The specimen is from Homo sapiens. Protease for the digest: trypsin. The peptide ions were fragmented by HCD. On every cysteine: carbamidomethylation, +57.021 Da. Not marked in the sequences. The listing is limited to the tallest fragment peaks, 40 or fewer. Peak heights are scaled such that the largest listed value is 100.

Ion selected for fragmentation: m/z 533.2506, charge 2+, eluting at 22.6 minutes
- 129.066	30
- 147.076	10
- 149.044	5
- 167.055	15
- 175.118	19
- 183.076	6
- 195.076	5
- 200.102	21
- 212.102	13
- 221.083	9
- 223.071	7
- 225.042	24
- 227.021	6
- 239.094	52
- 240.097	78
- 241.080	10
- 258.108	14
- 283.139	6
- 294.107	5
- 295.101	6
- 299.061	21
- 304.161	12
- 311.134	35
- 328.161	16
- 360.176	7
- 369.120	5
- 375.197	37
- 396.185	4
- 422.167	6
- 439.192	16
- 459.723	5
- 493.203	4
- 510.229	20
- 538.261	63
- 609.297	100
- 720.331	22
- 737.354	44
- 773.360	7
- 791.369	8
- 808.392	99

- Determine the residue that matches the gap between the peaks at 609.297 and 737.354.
  It works out to 128.057, which fits glutamine (Q) (residue mass 128.059).

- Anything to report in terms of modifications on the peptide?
  No, none to report.

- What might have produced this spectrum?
  EQAQAYAER
Confidence: 0.99

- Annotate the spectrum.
  175.118 [y1], 304.161 [y2], 375.197 [y3], 538.261 [y4], 609.297 [y5], 737.354 [y6], 808.392 [y7], 258.108 [b2], 720.331 [y6-NH3], 360.176 [y6-H2O²⁺], 791.369 [y7-NH3], 396.185 [y7-NH3²⁺], 459.723 [y8-H2O²⁺], 240.097 [b2-H2O], 241.080 [b2-NH3], 311.134 [b3-H2O], 439.192 [b4-H2O], 510.229 [b5-H2O], 200.102 [int. QA], 328.161 [int. QAQ]

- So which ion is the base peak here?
  At m/z 609.297: y5, corresponding to the last 5 residues (AYAER), charge 1+.

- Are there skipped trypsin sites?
  No missed cleavages.